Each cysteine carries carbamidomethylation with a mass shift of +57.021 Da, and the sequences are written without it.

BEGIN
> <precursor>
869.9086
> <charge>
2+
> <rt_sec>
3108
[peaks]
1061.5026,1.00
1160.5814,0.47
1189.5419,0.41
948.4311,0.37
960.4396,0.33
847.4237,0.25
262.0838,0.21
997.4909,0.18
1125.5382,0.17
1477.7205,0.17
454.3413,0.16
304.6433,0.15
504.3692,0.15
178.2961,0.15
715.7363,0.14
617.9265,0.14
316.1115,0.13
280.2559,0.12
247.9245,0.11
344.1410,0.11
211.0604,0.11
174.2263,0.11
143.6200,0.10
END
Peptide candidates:
1. NM[Oxidation]GM[Oxidation]IVINEGSLDGTR | highly likely
Monoisotopic mass: 1737.8026 Da
Precursor mass error: +0.0 ppm
Share of listed intensity explained: 23%
Cleavages seen: 3 of 15
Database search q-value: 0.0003
Protein's organism: Homo sapiens
Observed mass: 1737.803 Da
Order not shown by the fragments: N1-M2, G3-I5, V6-I7, N8-R16
Explained peaks: y11 1160.5814; y9 948.4311; b2 262.0838; y14 1477.7205

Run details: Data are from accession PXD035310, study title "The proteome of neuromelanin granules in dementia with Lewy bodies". The material is from Homo sapiens. Digest: trypsin. Peptides were fragmented with HCD and the spectra were recorded on Orbitrap Fusion Lumos.